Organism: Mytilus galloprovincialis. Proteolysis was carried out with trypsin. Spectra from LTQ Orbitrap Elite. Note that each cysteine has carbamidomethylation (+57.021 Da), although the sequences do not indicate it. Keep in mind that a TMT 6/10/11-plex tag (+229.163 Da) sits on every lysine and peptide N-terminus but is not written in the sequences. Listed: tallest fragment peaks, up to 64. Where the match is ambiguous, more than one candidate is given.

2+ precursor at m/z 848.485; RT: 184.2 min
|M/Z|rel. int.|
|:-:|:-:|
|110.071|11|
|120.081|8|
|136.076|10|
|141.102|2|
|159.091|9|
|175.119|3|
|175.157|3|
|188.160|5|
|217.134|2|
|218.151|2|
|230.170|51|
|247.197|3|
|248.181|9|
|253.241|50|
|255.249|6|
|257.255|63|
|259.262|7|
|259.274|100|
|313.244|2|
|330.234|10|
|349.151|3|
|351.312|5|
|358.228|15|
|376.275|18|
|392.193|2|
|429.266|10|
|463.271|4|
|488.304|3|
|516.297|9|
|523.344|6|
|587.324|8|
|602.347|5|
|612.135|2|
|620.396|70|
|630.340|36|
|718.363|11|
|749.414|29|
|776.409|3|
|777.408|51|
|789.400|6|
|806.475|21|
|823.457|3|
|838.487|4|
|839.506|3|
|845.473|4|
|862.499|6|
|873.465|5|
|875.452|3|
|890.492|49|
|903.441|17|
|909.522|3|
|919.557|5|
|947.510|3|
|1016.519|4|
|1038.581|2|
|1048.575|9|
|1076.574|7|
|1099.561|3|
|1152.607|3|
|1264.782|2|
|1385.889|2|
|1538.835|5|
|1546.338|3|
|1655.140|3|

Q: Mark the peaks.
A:
m/z 376.275: y1
m/z 523.344: y2
m/z 620.396: y3
m/z 806.475: y4
m/z 919.557: y5
m/z 358.228: b1
m/z 429.266: b2
m/z 516.297: b3
m/z 630.340: b4
m/z 777.408: b5
m/z 890.492: b6
m/z 1076.574: b7
m/z 873.465: b6-NH3
m/z 330.234: a1
m/z 488.304: a3
m/z 602.347: a4
m/z 749.414: a5
m/z 862.499: a6
m/z 1048.575: a7
m/z 349.151: internal SNF
m/z 120.081: imm(F)
m/z 159.091: imm(W)
m/z 230.170: cleaved tag

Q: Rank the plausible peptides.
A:
* QASNFLWPFK	high, 99%

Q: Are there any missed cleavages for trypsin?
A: Count: 0.

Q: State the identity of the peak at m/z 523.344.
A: The ion y2 accounts for m/z 523.344: the last 2 residues (FK), charge 1+.